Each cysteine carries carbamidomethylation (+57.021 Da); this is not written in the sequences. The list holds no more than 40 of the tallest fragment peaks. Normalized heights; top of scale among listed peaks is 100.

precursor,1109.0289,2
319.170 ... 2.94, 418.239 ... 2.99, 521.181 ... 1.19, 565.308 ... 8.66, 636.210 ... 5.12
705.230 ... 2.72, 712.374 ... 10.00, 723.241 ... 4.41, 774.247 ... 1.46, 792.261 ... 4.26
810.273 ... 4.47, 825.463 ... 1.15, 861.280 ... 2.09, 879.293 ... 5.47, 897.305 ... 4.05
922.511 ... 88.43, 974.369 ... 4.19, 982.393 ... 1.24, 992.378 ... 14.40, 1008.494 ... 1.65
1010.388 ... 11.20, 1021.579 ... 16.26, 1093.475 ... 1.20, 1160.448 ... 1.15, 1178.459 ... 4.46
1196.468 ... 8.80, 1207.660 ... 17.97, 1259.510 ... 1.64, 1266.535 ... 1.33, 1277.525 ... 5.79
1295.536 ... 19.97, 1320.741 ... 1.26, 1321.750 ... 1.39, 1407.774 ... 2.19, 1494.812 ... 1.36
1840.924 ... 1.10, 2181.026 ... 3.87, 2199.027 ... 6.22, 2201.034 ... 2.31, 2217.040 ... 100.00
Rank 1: SDSSSGDSSSIWVPIFFVGSR [very high]
PTMs: none; Formula: C98H145N25O34; Calculated mass: 2216.0386 Da; Error: +2.1 ppm; Bonds covered: 14 of 20; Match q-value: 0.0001; Order not fixed by the main ion series: S1-S4, S5-G6, G19-R21
Peak assignments: 2217.040: prec, 922.511: y8, 1295.536: b13, 1207.660: y10, 1021.579: y9, 992.378: b11-H2O, 1010.388: b11, 712.374: y6, 1196.468: b12, 565.308: y5, 1277.525: b13-H2O, 879.293: b10-H2O, 636.210: b7, 810.273: b9, 1178.459: b12-H2O, 723.241: b8, 792.261: b9-H2O, 897.305: b10, 418.239: y4, 319.170: y3, 705.230: b8-H2O, 1407.774: y12, 1321.750: y11+i, 1494.812: y13, 1320.741: y11, 982.393: a11, 521.181: b6, 825.463: y7, 1840.924: y17

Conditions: Enzyme used for proteolysis: trypsin. The instrument used was timsTOF Pro.